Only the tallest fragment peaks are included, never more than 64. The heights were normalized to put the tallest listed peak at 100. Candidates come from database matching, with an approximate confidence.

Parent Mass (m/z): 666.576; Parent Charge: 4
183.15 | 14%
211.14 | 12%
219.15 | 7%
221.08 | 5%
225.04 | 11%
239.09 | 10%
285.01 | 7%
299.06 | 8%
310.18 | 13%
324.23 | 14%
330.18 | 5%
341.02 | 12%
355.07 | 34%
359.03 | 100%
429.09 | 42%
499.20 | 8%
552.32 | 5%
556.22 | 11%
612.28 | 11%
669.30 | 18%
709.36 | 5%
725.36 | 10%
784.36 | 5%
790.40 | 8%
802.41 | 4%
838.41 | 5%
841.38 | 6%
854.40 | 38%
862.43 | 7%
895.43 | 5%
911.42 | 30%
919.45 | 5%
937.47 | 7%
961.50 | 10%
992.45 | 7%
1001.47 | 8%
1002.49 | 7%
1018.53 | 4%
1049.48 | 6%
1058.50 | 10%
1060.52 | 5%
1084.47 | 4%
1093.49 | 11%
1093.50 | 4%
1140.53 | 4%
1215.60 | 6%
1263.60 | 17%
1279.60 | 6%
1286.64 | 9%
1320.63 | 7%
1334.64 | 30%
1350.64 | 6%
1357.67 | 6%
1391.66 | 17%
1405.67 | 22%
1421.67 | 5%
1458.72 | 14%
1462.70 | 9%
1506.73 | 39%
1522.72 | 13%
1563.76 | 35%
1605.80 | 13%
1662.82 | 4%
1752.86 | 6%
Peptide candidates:
1. DHM[+15.9949]VLLE[+57.0215]FVTAAGITHGMDELYK | long shot, 35%
2. DH[+57.0215]M[+15.9949]VLLEFVTAAGITHGMDELYK | long shot, 15%
3. D[+57.0215]HM[+15.9949]VLLEFVTAAGITHGMDELYK | long shot, 15%
4. other | long shot, 35%
Same sequence; the site is what is uncertain.
Measured neutral mass: 2662.275 Da
Labelled peaks under the best match: 310.18 (y2+ +YK), 992.45 (y8+), 1093.50 (y9+ +T), 1263.60 (y11+ +GI), 1334.64 (y12+ +A), 1405.67 (y13+ +A), 1506.73 (y14+ +T), 1605.80 (y15+ +V), 1752.86 (y16+ +F), 499.20 (b4+), 612.28 (b5+ +L), 725.36 (b6+ +L), 911.42 (b7+ +E[+57.0215]), 1058.50 (b8+ +F)

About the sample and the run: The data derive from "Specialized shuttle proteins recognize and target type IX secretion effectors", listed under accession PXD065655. Sample: Flavobacterium johnsoniae. Cells cross-linked with DSSO, lysed in DDM, anti-GFP agarose pull-down, short SDS-PAGE stacking, in-gel trypsin digest; nanoLC C18 50 cm, Q Exactive Plus, data-dependent top-10 HCD, label-free quantification. Experimental condition: strain: CJ1827 (streptomycin-resistant derivative of ATCC 17061); material: cell lysate; medium: Casitone Yeast Extract (CYE); extract: anti-GFP co-immunoprecipitation after DSSO cross-linking. The enzyme used for digestion was trypsin. The instrument was Q Exactive Plus. These are deconvoluted peaks, so an ion of higher charge, the precursor included, can appear at its 1+ m/z.